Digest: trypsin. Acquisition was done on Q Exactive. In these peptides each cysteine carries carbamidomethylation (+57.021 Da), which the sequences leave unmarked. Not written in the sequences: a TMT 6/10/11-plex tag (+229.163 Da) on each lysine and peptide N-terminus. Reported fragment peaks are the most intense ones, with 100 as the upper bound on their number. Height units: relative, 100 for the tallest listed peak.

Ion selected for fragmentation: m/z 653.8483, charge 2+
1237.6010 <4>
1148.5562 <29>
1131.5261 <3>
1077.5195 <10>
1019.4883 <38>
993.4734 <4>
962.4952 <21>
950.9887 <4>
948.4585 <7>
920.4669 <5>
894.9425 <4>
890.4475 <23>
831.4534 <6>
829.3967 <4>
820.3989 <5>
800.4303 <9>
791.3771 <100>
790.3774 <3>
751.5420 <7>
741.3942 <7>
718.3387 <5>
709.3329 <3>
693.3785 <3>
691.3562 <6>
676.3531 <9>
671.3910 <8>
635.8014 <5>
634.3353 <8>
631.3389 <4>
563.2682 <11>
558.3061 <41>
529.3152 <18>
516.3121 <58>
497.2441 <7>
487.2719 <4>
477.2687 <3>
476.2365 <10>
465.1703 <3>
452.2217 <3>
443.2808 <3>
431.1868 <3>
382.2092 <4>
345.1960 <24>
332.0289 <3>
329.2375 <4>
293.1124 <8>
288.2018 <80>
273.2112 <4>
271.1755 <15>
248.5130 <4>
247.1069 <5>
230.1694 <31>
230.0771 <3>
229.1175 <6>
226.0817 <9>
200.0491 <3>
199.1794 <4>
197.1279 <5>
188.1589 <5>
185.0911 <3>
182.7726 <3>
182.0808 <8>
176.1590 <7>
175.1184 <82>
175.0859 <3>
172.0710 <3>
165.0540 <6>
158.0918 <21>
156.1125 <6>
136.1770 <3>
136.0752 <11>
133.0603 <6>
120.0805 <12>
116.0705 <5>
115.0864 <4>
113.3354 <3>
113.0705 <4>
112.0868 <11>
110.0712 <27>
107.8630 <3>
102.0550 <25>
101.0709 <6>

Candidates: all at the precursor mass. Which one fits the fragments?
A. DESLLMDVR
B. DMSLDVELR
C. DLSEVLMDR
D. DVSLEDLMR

Selected: B, DMSLDVELR. b and y ions matched in the spectrum: 3 for A, 13 for B, 3 for C and 3 for D.

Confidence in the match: 0.99
Peaks accounted for: 791.3771 b5, 175.1184 y1, 288.2018 y2, 516.3121 y4, 1019.4883 b7, 230.1694 whole tag, 102.0550 Imm-E, 345.1960 b1, 890.4475 b6, 158.0918 y1-17, 962.4952 y8, 271.1755 y2-17, 563.2682 b3, 112.0868 Imm-R-17, 476.2365 b2, 676.3531 b4, 229.1175 int. LD, 831.4534 y7, 631.3389 y5